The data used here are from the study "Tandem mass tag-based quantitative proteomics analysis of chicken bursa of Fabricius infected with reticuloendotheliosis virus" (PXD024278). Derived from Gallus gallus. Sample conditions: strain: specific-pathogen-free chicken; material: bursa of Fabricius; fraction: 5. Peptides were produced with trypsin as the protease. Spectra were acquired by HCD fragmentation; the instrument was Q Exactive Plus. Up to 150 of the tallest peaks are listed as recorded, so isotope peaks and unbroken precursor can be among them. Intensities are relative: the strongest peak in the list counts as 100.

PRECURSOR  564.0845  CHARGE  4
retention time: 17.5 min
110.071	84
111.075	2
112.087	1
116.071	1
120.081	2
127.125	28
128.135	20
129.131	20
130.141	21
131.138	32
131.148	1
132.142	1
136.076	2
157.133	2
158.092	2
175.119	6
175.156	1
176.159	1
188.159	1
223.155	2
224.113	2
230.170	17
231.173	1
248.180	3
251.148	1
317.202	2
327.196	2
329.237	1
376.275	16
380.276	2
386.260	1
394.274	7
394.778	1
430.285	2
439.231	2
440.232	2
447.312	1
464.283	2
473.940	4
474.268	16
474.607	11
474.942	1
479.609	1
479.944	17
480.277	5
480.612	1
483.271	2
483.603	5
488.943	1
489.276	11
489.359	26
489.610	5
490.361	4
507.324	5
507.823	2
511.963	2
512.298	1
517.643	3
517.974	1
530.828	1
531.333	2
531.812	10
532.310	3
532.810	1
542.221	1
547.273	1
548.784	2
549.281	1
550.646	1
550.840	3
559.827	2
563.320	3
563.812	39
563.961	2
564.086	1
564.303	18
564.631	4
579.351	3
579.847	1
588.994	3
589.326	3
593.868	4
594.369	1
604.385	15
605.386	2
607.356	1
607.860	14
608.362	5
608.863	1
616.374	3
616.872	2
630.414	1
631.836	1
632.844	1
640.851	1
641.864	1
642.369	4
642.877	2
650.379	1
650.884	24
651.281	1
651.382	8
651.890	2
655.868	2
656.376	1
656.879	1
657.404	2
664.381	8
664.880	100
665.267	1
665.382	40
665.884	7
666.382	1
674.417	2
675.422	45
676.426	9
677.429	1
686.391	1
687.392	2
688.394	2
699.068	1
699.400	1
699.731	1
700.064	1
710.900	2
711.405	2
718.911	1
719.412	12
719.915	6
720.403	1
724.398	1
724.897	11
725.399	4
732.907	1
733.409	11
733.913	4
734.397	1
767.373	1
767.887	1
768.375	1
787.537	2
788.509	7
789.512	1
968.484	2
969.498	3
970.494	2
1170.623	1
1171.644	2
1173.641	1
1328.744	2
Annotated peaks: 376.28 y1 +K(+229.16), 489.36 y2 +L, 604.39 y3 +D, 675.42 y4 +A, 788.51 y5 +I, 317.20 b1 +(+229.16)-S, 430.29 b2 +L, 787.54 b3 +K(+229.16), 394.27 b3²⁺, 507.32 b5²⁺ +PE, 550.84 b6²⁺ +S, 579.35 b7²⁺ +G, 607.86 b8²⁺ +G, 1328.74 b9 +N, 664.88 b9²⁺, 733.41 b10²⁺ +H, 489.28 b10³⁺, 550.65 b12³⁺ +IA, 588.99 b13³⁺ +D, 657.40 y4-H2O, 655.87 b9-H2O²⁺, 724.40 b10-H2O²⁺, 724.90 b10-NH3²⁺, 559.83 precursor-NH3⁴⁺, 564.09 precursor⁴⁺, 223.16 internal-HI-CO, 251.15 internal-HI, 542.22 internal-PESGGN, 110.07 immonium H, 230.17 whole tag, 127.13 tag reporter, 128.14 tag reporter, 129.13 tag reporter, 130.14 tag reporter, 131.14 tag reporter, 131.15 tag reporter, 111.08 immonium H 13C, 132.14 tag reporter 13C, 231.17 whole tag 13C, 394.78 b3²⁺ 13C, 489.61 b10³⁺ 13C, 490.36 y2 13C, 507.82 b5²⁺ 13C, 579.85 b7²⁺ 13C, 589.33 b13³⁺ 13C, 605.39 y3 13C, 608.36 b8²⁺ 13C, 608.86 b8²⁺ 13C2, 665.38 b9²⁺ 13C, 665.88 b9²⁺ 13C2, 666.38 b9²⁺ 13C3, 676.43 y4 13C, 677.43 y4 13C2, 725.40 b10-NH3²⁺ 13C, 733.91 b10²⁺ 13C, 789.51 y5 13C
Top candidate: (+229.16)-SLK(+229.16)PESGGNHIADLK(+229.16), 0.99
PTMs: a TMT 6/10/11-plex tag on the N-terminus, a TMT 6/10/11-plex tag on K3 and a TMT 6/10/11-plex tag on K15
Molecular formula: C91[13C]12H172N23[15N]3O29
Monoisotopic mass: 2252.3097 Da
Bond coverage: 13 of 14
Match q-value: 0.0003
Neutral mass: 2252.309 Da
Stretches of unproven order: P4-E5